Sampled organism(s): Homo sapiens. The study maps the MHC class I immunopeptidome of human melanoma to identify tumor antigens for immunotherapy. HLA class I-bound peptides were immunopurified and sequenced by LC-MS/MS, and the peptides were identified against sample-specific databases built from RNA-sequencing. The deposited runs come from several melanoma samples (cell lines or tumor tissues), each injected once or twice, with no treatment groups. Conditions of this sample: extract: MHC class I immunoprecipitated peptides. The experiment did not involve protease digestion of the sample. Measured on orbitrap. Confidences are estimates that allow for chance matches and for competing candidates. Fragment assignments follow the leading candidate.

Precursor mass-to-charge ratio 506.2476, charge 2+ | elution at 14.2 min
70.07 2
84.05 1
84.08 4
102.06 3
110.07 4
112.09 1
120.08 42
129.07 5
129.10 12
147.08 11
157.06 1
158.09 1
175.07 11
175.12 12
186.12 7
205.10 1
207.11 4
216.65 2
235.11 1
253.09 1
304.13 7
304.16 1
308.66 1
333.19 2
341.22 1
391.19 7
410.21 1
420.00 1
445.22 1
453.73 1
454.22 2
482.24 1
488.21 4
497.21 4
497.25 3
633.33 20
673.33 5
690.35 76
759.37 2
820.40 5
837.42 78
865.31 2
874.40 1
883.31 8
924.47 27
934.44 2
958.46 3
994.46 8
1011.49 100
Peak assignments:
y1 +R: 175.12
y2 +E: 304.16
y3 +S: 391.19
y5 +KN: 633.33
y6 +G: 690.35
y7 +F: 837.42
y8 +S: 924.47
b2 +SS: 175.07
y1-NH3: 158.09
y4-NH3: 488.21
y5-NH3 2+: 308.66
y6-NH3: 673.33
y7-NH3: 820.40
y7-H2O 2+: 410.21
y8-H2O 2+: 453.73
y8-NH3 2+: 454.22
b2-H2O: 157.06
b3-H2O: 304.13
a2: 147.08
precursor: 1011.49
int. GK: 186.12
int. FG: 205.10
int. SF-CO: 207.11
int. SF: 235.11
int. FGK: 333.19
immonium E-H2O: 84.05
immonium K-NH3: 84.08
immonium E: 102.06
immonium R-NH3: 112.09
immonium F: 120.08
Best match: SSFGKNSER
Certainty: 0.99
Monoisotopic mass: 1010.4781 Da
Error: +2.5 ppm
Intensity explained: 87%
Bond coverage: 7 of 8